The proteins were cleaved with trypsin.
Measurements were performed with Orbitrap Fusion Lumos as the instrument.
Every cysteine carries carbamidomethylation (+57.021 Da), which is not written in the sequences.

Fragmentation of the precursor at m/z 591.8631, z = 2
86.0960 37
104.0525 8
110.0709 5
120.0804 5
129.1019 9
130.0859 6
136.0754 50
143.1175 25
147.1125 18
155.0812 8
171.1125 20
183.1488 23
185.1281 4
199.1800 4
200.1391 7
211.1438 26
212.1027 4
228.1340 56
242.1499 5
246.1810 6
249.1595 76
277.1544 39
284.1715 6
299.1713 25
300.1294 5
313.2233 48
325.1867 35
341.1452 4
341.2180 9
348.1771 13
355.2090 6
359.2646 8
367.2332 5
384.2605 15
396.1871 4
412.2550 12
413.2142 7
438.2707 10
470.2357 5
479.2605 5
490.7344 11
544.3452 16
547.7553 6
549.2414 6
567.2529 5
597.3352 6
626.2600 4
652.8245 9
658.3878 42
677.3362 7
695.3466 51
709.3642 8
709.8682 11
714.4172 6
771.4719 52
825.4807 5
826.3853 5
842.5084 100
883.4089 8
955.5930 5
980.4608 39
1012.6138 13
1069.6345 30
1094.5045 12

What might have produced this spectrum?
LGGIALNGQLVK, 0.99

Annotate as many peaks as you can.
y8 = 842.5084, b3 = 228.1340, y7 = 771.4719, a4 = 313.2233, y6 = 658.3878, L/I immonium = 86.0960, y11 = 1069.6345, int. ALN = 299.1713, a2 = 143.1175, b2 = 171.1125, y1 = 147.1125, y5 = 544.3452, a5 = 384.2605, y10 = 1012.6138, b5 = 412.2550, y1-H2O = 129.1019, b4 = 341.2180, y3 = 359.2646, a3 = 200.1391, int. LNGQ = 413.2142, y1-NH3 = 130.0859, y2 = 246.1810, y8-NH3 = 825.4807, int. NGQ = 300.1294, y9 = 955.5930, int. QL = 242.1499, int. IA = 185.1281

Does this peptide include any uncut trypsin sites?
It has none.

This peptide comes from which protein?
Peptidase (CTI16_09545, A0AAJ3RHE9), residues 352 to 363; number of other genes with the same peptide: 7.